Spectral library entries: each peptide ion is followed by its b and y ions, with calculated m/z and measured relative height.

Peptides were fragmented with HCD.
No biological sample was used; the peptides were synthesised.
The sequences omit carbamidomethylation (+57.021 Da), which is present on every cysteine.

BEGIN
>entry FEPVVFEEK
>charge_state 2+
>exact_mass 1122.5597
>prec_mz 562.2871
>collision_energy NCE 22
Ion m/z  I  Annotation
276.155  1  y2
277.118  35  b2
424.232  100  y7^2+
552.266  3  y4
572.308  2  b5
651.335  5  y5
750.403  2  y6
847.456  70  y7
END

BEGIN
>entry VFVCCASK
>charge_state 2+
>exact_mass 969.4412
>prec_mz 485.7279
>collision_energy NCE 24
Ion m/z  I  Annotation
234.145  2  y2
247.144  36  b2
305.182  1  y3
346.213  3  b3
362.659  9  y6^2+
436.194  12  y7^2+
465.213  5  y4
625.243  34  y5
724.312  100  y6
871.380  27  y7
END

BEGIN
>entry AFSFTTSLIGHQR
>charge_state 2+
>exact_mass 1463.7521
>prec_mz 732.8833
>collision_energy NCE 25
Ion m/z  I  Annotation
175.119  10  y1
219.113  23  b2
303.178  17  y2
306.145  27  b3
440.236  11  y3
456.257  3  y8^2+
497.258  74  y4
506.780  15  y9^2+
554.261  11  b5
580.315  25  y10^2+
610.342  54  y5
623.831  100  y11^2+
697.365  19  y12^2+
723.426  30  y6
742.341  5  b7
810.458  56  y7
855.425  4  b8
911.506  73  y8
968.509  5  b9
1012.553  76  y9
1159.622  20  y10
1162.589  6  b11
1246.654  40  y11
1290.648  12  b12
END

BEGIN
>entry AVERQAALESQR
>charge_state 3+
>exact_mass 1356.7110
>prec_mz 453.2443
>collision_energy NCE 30
Ion m/z  I  Annotation
171.113  11  b2
175.119  12  y1
292.661  5  b5^2+
303.178  4  y2
316.672  3  y5^2+
328.180  8  b6^2+
363.698  3  b7^2+
390.210  46  y3
456.257  4  b4
519.252  72  y4
529.789  12  y9^2+
584.315  11  b5
594.310  100  y10^2+
632.336  53  y5
643.844  17  y11^2+
655.352  28  b6
703.373  14  y6
726.389  47  b7
774.410  3  y7
839.473  7  b8
902.469  2  y8
END

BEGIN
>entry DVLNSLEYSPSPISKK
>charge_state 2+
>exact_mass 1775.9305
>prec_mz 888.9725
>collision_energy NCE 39
Ion m/z  I  Annotation
147.113  13  y1
215.103  100  b2
275.208  16  y2
328.187  23  b3
362.240  48  y3
442.230  9  b4
475.324  4  y4
529.262  12  b5
572.377  87  y5
659.409  13  y6
725.383  1  y13^2+
756.461  72  y7
771.388  1  b7
843.493  41  y8
1006.557  33  y9
1135.599  23  y10
1248.683  13  y11
1335.715  11  y12
1449.758  8  y13
END

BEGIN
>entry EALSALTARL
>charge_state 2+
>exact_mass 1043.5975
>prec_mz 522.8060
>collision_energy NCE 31
Ion m/z  I  Annotation
132.102  3  y1
201.087  31  b2
287.190  1  y5^2+
288.203  2  y2
314.171  4  b3
359.240  9  y3
401.203  2  b4
460.288  42  y4
472.240  2  b5
573.372  53  y5
644.409  47  y6
731.441  100  y7
844.525  28  y8
915.562  3  y9
END

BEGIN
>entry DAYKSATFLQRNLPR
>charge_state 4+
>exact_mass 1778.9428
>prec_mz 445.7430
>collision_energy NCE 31
Ion m/z  I  Annotation
175.119  30  y1
187.071  15  b2
272.172  13  y2
299.519  2  y7^3+
328.204  4  y5^2+
348.542  2  y8^3+
350.135  3  b3
382.224  2  y9^3+
385.256  3  y3
392.233  42  y6^2+
448.775  100  y7^2+
477.612  12  y12^3+
522.309  93  y8^2+
531.967  9  y13^3+
555.646  3  y14^3+
565.262  3  b5
572.833  33  y9^2+
608.352  16  y10^2+
636.299  5  b6
651.867  89  y11^2+
715.915  11  y12^2+
737.346  3  b7
884.415  2  b8
END

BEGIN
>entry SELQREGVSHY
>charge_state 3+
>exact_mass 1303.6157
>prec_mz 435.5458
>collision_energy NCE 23
Ion m/z  I  Annotation
182.081  2  y1
217.082  21  b2
319.140  1  y2
330.166  1  b3
406.172  2  y3
424.206  6  y7^2+
488.236  18  y8^2+
544.778  100  y9^2+
562.262  2  y5
609.299  10  y10^2+
END

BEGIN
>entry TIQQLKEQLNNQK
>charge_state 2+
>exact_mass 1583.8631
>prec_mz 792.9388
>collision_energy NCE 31
Ion m/z  I  Annotation
147.113  30  y1
215.139  43  b2
343.198  50  b3
389.214  41  y3
471.256  53  b4
503.257  41  y4
584.340  16  b5
616.341  42  y5
685.873  60  y11^2+
742.415  12  y12^2+
744.400  32  y6
841.478  10  b7
873.442  77  y7
969.536  13  b8
1001.537  100  y8
1114.621  65  y9
1242.680  44  y10
1310.706  11  b11
1370.739  16  y11
END

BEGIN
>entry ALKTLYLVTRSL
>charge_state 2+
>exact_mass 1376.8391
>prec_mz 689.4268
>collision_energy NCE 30
Ion m/z  I  Annotation
185.128  12  b2
313.223  20  b3
414.271  38  b4
476.283  22  y4
527.355  22  b5
575.351  36  y5
580.364  16  b10^2+
597.366  67  y10^2+
623.880  9  b11^2+
688.435  46  y6
851.499  99  y7
964.583  61  y8
1065.630  100  y9
1193.725  17  y10
END

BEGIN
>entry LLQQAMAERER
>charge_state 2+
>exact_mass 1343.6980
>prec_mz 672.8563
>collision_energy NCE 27
Ion m/z  I  Annotation
175.119  100  y1
227.175  10  b2
304.162  10  y2
355.234  30  b3
460.263  55  y3
495.743  10  y8^2+
554.330  17  b5
559.772  69  y9^2+
616.314  37  y10^2+
791.383  26  y6
862.420  26  y7
990.479  13  y8
1170.594  69  b10
END

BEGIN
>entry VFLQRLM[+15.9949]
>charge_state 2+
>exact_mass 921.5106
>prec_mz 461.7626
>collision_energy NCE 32
Ion m/z  I  Annotation
166.053  6  y1
247.144  26  b2
279.137  4  y2
338.694  4  y5^2+
412.228  2  y6^2+
435.238  12  y3
563.297  50  y4
644.388  2  b5
676.381  100  y5
823.449  30  y6
END